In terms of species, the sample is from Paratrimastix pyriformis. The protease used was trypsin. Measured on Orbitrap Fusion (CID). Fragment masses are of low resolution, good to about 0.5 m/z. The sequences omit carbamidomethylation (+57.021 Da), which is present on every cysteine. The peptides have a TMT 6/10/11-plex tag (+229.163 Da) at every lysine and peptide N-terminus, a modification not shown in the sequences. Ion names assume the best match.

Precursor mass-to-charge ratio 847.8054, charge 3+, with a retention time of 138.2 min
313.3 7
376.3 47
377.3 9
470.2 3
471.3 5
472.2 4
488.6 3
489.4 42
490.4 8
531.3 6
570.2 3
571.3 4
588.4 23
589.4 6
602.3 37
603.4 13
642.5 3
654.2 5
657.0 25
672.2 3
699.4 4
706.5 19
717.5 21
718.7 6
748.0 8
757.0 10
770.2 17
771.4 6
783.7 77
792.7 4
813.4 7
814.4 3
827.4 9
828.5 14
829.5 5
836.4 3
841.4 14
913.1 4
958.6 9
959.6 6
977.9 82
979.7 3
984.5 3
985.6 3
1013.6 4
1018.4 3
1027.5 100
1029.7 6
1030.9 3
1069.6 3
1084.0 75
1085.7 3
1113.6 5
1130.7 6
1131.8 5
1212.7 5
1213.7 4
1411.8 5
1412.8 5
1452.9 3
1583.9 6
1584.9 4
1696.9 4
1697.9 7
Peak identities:
376.3: y1
377.3: y1 13C
471.3: y2-H2O
489.4: y2
490.4: y2 13C
531.3: b3
571.3: y3-NH3
588.4: y3
589.4: y3 13C
602.3: b4
603.4: b4 13C
657.0: b11^2+
699.4: b5
706.5: b12^2+
717.5: y4
748.0: b13-H2O^2+
757.0: b13^2+
770.2: b6
771.4: b6 13C
783.7: b14-H2O^2+
813.4: a7
827.4: y5-H2O
828.5: y5-NH3
829.5: y5-NH3 13C
841.4: b7
958.6: y6
959.6: y6 13C
977.9: b17^2+
1027.5: b18^2+
1029.7: y7
1030.9: y7 13C
1069.6: b9
1084.0: b19^2+
1113.6: y8-NH3
1130.7: y8
1131.8: y8 13C
1212.7: y9-NH3
1213.7: y9-NH3 13C
1411.8: b12
1412.8: b12 13C
1583.9: b14
1584.9: b14 13C
1696.9: b15
Leading candidate: TEAAPAAPMNEVTALQEVLK
Est. probability: 99%
Close rivals: none
Modifications: only the fixed ones; Formula: C106[13C]8H191N25[15N]2O35S; Monoisotopic mass: 2540.3926 Da; Intensity explained: 91%; Backbone bonds with an ion: 15 of 19; Protein: 40S ribosomal protein S12 (PAPYR_5805, A0ABQ8UL29); Specificity: one end was not made by the enzyme; Order not shown by the fragments: T1-A3, P8-M9, N10-E11